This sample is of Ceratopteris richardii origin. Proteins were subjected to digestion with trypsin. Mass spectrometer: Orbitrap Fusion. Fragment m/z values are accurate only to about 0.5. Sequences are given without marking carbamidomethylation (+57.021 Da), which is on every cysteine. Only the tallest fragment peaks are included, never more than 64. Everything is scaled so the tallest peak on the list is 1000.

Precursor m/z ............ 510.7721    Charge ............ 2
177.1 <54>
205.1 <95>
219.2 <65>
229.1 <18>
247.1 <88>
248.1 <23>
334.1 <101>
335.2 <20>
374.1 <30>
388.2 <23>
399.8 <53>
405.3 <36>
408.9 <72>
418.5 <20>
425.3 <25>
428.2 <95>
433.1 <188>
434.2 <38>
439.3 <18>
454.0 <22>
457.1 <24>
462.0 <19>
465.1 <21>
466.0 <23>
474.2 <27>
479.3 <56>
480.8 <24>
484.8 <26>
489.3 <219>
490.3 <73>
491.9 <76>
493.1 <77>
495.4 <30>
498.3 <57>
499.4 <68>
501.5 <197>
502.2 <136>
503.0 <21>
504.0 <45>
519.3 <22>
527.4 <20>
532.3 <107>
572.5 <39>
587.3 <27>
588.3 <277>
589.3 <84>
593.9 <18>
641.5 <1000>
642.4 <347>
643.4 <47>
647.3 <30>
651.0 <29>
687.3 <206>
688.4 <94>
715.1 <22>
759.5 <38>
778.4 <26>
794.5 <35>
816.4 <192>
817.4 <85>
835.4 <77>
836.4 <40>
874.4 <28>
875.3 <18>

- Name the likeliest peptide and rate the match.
  1. GFEVVDNIK - 99%

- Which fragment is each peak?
  y5 (588.3) | y4 (489.3) | y6 (687.3) | precursor-H2O(2+) (501.5) | y7 (816.4) | b4 (433.1) | b5 (532.3) | b3 (334.1) | b2 (205.1) | y6 M+1 (688.4) | y7 M+1 (817.4) | y5 M+1 (589.3) | y4 M+1 (490.3) | a2 (177.1) | b4 M+1 (434.2) | b6 (647.3) | b8 (874.4) | b8 M+1 (875.3)

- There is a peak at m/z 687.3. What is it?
  Ion y6 is the peak at m/z 687.3: the last 6 residues (VVDNIK), charge 1+.

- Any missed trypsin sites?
  Missed cleavages: none.

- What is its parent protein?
  Peroxidase (KP509_04G091600, A0A8T2UVC5), residues 105 to 113.

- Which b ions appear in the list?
  b2, b3, b4, b5, b6 and b8.